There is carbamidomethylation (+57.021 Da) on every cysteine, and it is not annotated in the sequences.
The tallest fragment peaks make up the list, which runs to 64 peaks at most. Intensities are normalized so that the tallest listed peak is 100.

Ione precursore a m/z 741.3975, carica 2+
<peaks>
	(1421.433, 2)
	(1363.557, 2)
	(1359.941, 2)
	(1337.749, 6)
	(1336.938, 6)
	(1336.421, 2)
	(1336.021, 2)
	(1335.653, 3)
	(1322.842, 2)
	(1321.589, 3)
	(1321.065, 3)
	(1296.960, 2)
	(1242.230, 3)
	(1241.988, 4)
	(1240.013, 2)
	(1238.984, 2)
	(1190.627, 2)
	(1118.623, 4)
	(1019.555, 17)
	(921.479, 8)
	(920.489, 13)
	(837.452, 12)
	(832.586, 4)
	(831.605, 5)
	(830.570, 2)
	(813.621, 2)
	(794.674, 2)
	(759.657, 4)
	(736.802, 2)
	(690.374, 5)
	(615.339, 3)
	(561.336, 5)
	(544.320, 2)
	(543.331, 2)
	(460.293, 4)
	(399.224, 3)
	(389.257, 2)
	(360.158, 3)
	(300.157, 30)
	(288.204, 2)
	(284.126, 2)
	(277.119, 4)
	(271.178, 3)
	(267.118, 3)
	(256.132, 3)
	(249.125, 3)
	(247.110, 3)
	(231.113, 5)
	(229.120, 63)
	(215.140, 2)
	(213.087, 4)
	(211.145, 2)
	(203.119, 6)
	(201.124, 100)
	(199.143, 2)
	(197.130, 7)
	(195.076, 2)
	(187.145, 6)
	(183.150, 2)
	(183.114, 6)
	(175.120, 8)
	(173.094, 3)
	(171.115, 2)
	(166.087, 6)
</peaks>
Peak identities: int. AV 171.115; int. TA 173.094; y1 175.120; int. TL-CO 187.145; int. TL-H2O 197.130; a2 201.124; int. TL 215.140; b2 229.120; int. FE-CO 249.125; y2-NH3 271.178; int. FE 277.119; y2 288.204; b3 300.157; y3 389.257; b4 399.224; y4 460.293; y5-H2O 543.331; y5-NH3 544.320; y5 561.336; y6 690.374; y7 837.452; y8-CH4SO 920.489; y9-CH4SO 1019.555; y10-CH4SO 1118.623
ID: DLAVVM[Oxidation]FETATLR
Confidence in the match: 99%
Modified residues: oxidation on M6
Precursor mass error: +14.1 ppm
Intensity explained: 70%
Measured neutral mass: 1480.780 Da
Order not shown by the fragments: D1-L2, V5-M6

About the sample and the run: Material from Mytilus galloprovincialis was analysed. Sample details: material: digestive gland. Digestion protease: trypsin. The instrument was LTQ Orbitrap Velos.